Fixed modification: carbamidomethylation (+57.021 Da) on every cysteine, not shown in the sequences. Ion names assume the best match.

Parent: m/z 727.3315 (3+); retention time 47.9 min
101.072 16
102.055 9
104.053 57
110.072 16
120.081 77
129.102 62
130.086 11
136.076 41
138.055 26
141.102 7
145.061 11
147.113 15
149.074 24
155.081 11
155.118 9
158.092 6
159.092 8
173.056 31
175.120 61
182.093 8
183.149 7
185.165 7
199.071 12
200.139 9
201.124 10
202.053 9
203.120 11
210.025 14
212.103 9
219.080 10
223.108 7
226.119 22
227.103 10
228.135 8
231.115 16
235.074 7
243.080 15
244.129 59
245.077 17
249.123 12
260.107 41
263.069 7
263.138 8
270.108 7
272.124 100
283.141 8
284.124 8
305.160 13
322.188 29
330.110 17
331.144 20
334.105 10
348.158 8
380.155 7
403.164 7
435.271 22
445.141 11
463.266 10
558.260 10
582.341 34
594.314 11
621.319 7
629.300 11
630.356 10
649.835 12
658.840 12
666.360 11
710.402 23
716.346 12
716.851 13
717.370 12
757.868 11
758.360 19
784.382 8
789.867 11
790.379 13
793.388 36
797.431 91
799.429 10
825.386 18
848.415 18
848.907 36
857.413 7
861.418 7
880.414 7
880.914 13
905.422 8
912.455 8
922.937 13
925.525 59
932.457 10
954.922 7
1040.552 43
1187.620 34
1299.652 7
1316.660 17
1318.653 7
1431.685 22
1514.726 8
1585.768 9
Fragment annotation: 101.072 [imm Q], 102.055 [imm E], 104.053 [imm M], 120.081 [imm F], 145.061 [a2], 158.092 [y1-NH3], 173.056 [b2], 175.120 [y1], 203.120 [int. VM-CO], 219.080 [int. AM[Oxidation]], 231.115 [int. VM], 235.074 [int. M[Oxidation]D-CO], 244.129 [a3], 245.077 [int. DE], 260.107 [int. MQ], 263.069 [int. M[Oxidation]D], 272.124 [b3], 305.160 [y2-NH3], 322.188 [y2], 331.144 [int. MQA], 334.105 [int. AM[Oxidation]D], 403.164 [b4], 435.271 [y3], 463.266 [y7++], 582.341 [y4], 594.314 [y9++], 649.835 [y10-H2O++], 658.840 [y10++], 710.402 [y5], 716.346 [y11++], 716.851 [y11++ 13C], 757.868 [y12-CH4SO++], 789.867 [y12++], 793.388 [y13-CH4SO++], 797.431 [y6], 825.386 [y13++], 880.414 [y14-H2O++], 880.914 [y14-H2O++ 13C], 925.525 [y7], 1040.552 [y8], 1187.620 [y9], 1316.660 [y10], 1431.685 [y11], 1514.726 [y12-CH4SO], 1585.768 [y13-CH4SO]
Putative peptide: DGVMQAM[Oxidation]DEFDKSQFLFR
Estimated confidence: 0.99
Could also be: none in contention
Mods: oxidation on M7
Formula: C95H142N24O31S2
Share of listed intensity explained: 62%
From protein: Ciliary microtubule inner protein 2A (CIMIP2A, Q6J272)
Position in protein: 236-253

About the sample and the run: Sample organism: Homo sapiens. Experimental condition: material: ejaculated spermatozoa. Peptides were produced with trypsin as the protease. The method of fragmentation was HCD.